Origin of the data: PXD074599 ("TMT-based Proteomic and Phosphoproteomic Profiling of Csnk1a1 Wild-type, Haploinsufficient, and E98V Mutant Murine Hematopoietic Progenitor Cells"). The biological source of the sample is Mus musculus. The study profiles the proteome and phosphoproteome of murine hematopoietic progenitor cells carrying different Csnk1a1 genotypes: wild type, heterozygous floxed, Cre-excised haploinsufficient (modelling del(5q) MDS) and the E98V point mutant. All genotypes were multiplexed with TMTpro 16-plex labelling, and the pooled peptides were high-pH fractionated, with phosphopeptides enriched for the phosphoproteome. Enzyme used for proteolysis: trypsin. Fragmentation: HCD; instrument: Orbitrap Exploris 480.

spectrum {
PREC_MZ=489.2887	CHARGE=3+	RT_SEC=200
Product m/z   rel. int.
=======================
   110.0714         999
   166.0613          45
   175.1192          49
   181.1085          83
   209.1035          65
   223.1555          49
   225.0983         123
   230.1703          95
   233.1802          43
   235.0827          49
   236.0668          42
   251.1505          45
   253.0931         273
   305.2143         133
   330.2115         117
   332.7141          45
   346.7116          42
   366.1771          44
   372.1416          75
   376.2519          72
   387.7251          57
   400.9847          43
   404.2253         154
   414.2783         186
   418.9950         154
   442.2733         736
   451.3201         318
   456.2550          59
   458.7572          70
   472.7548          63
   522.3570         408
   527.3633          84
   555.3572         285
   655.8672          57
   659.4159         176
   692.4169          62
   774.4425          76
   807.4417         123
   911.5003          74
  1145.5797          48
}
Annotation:
y(1) +K[TMTpro]: 451.3201
y(2) +A: 522.3570
y(3) +H: 659.4159
y(3)++: 330.2115
y(4) +D: 774.4425
y(4)++: 387.7251
y(5) +H: 911.5003
y(5)++: 456.2550
b(1) +[TMTpro]-H: 442.2733
b(2) +I: 555.3572
b(3) +H: 692.4169
b(3)++: 346.7116
b(4) +D: 807.4417
b(4)++: 404.2253
b(5)++ +H: 472.7548
a(1): 414.2783
a(2): 527.3633
int. HA-CO: 181.1085
int. HA: 209.1035
int. IH-CO: 223.1555
int. HD-CO: 225.0983
int. IH: 251.1505
int. HD: 253.0931
int. IHD: 366.1771
immonium H: 110.0714
tag ion: 305.2143
Possible sequences: {"[TMTpro]-HIHDHAK[TMTpro]": "99%"}
Formula: C53[13C]14H106N16[15N]4O16; Error: -0.3 ppm; Share of listed intensity explained: 85%; Bonds covered: 6 of 6; Protein: Ubiquitin carboxyl-terminal hydrolase 22 (Usp22, Q5DU02); Organism: Mus musculus